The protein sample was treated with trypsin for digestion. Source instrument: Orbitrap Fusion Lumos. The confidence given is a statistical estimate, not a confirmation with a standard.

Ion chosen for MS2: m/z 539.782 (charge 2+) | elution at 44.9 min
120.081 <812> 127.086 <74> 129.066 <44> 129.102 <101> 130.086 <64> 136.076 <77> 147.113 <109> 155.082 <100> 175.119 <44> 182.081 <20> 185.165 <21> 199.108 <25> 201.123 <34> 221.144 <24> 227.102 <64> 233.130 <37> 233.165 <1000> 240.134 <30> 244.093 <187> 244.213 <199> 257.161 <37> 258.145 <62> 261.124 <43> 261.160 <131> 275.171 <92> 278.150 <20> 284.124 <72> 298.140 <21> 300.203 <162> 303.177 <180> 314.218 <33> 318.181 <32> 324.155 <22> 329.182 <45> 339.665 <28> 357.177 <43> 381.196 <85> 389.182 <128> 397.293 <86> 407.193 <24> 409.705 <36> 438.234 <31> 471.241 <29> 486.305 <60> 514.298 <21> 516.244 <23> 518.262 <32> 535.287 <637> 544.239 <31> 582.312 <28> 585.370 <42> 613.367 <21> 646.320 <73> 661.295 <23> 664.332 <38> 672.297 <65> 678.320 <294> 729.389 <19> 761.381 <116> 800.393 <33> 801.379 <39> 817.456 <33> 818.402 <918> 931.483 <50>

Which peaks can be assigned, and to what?
233.165 a2; 818.402 y7; 120.081 imm. F; 535.287 y4; 261.160 b2; 389.182 internal PYQ; 761.381 y6; 147.113 y1; 129.102 y1-H2O; 155.082 internal GP; 275.171 y2; 381.196 y6++; 136.076 imm. Y; 127.086 internal GP-CO; 646.320 y5-H2O; 284.124 internal GPE; 227.102 internal PE; 130.086 y1-NH3; 258.145 y2-NH3; 931.483 y8; 261.124 internal PY; 801.379 y7-NH3; 664.332 y5; 233.130 internal PY-CO; 257.161 y2-H2O; 409.705 y7++; 800.393 y7-H2O; 318.181 b3; 518.262 y4-NH3; 438.234 y3; 199.108 internal PE-CO; 324.155 y5-NH3++

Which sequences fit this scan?
* FIGPEPYQK (confident)